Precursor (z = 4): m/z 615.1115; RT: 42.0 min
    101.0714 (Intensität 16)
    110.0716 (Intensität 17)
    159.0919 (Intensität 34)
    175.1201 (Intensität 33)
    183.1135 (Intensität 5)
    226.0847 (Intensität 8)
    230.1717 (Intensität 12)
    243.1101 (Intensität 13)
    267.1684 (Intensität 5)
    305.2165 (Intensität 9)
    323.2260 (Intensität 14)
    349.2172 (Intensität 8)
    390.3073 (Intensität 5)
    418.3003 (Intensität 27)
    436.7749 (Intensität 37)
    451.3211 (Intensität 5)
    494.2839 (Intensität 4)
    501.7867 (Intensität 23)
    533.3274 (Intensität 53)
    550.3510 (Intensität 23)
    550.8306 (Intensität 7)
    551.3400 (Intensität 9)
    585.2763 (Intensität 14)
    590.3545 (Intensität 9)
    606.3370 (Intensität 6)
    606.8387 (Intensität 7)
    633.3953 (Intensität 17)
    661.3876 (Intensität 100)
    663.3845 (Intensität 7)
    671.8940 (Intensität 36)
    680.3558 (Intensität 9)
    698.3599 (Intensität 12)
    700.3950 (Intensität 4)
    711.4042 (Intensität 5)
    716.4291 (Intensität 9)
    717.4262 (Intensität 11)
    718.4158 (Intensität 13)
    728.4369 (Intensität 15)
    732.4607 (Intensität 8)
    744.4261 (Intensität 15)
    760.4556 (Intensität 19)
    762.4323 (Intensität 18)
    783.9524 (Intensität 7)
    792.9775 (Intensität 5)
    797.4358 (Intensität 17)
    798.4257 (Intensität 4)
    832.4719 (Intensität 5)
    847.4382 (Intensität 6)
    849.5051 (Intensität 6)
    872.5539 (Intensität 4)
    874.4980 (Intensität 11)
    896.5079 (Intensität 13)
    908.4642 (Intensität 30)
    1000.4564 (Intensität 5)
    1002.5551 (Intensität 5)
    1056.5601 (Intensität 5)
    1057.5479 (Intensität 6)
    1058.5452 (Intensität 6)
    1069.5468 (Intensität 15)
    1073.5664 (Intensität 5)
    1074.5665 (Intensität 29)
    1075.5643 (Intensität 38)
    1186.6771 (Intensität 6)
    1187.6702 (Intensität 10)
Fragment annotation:
ion	m/z
b3	661.39
b2	533.33
y4 2+	436.77
y8 2+	671.89
y1	175.12
b1	418.30
b4	760.46
Imm-H	110.07
a3	633.40
Imm-Q	101.07
y9 2+	728.44
internal-NQ	243.11
b5	874.50
tag ion	305.22
a4	732.46
y10-NH3 2+	783.95
y7-NH3 2+	606.84
y6 2+	550.83
y8-NH3 2+	663.38
a1	390.31
b6	1002.56
y5 2+	494.28
Sequence: [TMTpro]-IDQVNQLLELDHQK[TMTpro]R (0.99)
Molecular formula: C95[13C]14H183N27[15N]4O32; Calculated mass: 2456.3997 Da; Mass error: +7.0 ppm; Share of listed intensity explained: 48%; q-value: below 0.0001; From protein: COP9 signalosome complex subunit 2 (Cops2, P61202); Residues the ladder does not order: L8-E9, H12-K14

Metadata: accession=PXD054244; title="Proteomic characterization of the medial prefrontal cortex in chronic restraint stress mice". The sample was prepared from Mus musculus. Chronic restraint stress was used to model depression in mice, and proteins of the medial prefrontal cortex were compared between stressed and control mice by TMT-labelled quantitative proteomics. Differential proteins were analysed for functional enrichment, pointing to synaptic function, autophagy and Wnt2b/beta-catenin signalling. Sample conditions: material: medial prefrontal cortex. Proteolytic enzyme: trypsin. Measurements were performed with Orbitrap Fusion Lumos as the instrument.